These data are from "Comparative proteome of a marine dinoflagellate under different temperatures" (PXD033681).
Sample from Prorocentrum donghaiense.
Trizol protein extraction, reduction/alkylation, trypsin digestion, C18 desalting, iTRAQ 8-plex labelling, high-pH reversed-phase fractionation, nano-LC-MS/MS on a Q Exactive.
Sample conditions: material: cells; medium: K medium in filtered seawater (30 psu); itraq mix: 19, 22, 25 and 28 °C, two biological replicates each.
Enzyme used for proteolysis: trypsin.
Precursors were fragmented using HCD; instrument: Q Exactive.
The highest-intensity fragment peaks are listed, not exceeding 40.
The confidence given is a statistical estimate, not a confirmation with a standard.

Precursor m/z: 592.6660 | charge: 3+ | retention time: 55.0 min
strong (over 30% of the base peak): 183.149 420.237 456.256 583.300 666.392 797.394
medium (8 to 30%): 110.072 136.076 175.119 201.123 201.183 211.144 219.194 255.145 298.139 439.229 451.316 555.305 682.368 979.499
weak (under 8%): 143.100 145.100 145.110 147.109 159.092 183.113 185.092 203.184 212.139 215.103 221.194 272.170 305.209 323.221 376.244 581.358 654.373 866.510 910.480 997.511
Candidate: [iTRAQ8plex]-DYVDISIPIPSPR
Conf.: 0.99
Modifications: an iTRAQ 8-plex tag on the N-terminus
Chemical formula: C74[13C]7H130N19[15N]O24
Theoretical neutral mass: 1774.9772 Da
Intensity explained: 79%
Backbone bonds with an ion: 10 of 12
Protein: dihydrolipoyllysine-residue succinyltransferase (PCOR1329_LOCUS35141, A0ABN9T3B9)
Measured neutral mass: 1774.976 Da
Stretches of unproven order: P8-I9, P10-S11
Peak assignments: y6 (666.392), b4 (797.394), y4 (456.256), b1 (420.237), b2 (583.300), internal-IP-28 (183.149), y2-17 (255.145), b6-18 (979.499), b3 (682.368), internal-IS (201.123), internal-IP (211.144), y4-17 (439.229), Imm-Y (136.076), y1 (175.119), a2 (555.305), y8 (866.510), y2 (272.170), b6 (997.511), b5 (910.480), a3 (654.373), internal-VD (215.103), internal-IS-18 (183.113), internal-PS (185.092)